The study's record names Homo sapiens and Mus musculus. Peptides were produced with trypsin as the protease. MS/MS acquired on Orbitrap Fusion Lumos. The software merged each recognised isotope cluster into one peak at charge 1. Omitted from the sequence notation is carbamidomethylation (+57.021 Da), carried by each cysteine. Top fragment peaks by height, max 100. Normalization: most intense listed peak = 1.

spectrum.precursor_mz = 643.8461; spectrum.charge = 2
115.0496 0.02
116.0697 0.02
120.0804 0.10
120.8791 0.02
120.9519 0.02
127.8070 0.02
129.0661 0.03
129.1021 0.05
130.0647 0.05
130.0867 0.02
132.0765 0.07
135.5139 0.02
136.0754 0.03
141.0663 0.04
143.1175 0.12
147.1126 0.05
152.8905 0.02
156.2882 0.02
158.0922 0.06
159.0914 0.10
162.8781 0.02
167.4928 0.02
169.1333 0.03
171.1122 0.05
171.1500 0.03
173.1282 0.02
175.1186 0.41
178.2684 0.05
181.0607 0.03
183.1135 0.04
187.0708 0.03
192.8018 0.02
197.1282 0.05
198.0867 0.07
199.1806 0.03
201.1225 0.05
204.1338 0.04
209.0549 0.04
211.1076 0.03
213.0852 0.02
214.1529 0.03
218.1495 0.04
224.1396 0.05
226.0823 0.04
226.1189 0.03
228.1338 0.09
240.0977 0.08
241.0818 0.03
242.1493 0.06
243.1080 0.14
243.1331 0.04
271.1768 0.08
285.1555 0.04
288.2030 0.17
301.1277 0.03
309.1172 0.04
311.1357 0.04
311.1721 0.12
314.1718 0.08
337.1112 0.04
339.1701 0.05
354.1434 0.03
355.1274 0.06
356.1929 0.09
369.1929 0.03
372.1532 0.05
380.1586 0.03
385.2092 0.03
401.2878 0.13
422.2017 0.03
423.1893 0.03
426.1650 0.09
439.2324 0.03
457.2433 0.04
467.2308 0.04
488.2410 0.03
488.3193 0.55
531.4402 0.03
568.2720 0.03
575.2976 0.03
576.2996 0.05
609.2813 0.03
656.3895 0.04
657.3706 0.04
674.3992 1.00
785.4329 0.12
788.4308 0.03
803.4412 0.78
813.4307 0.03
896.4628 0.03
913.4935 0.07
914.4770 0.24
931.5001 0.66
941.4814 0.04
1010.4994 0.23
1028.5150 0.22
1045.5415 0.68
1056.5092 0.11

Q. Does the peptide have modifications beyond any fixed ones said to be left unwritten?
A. No modifications to list.

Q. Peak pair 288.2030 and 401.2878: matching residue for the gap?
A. Gap 113.0848: leucine or isoleucine (L/I), residue mass 113.0841.

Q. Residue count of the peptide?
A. 11 residues in total.

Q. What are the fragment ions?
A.
y(1)	175.1186
y(2)	288.2030
y(3)	401.2878
y(4)	488.3193
y(5)	674.3992
y(6)	803.4412
y(7)	931.5001
y(8)	1045.5415
b(2)	129.0661
b(3)	242.1493
b(4)	356.1929
y(1)-17	158.0922
y(2)-17	271.1768
y(5)-18	656.3895
y(5)-17	657.3706
y(6)-18	785.4329
y(7)-18	913.4935
y(7)-17	914.4770
y(7)-18^2	457.2433
y(8)-17	1028.5150
b(3)-18	224.1396
b(4)-17	339.1701
a(3)	214.1529
internal GL-28	143.1175
internal GL	171.1122
internal SL-28	173.1282
internal SL-18	183.1135
internal SL	201.1225
internal LN	228.1338
internal NQ	243.1080
internal GLN	285.1555
internal NQE-18	354.1434
internal NQE	372.1532
immonium W	159.0914

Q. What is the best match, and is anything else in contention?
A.
  AGLNQEWSLIR, 0.99

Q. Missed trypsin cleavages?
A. No missed sites.

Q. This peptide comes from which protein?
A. Phosphorylase b kinase regulatory subunit alpha, liver isoform (Phka2, Q8BWJ3, Mus musculus), residues 814 to 824.

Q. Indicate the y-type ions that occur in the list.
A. y1, y2, y3, y4, y5, y6, y7 and y8.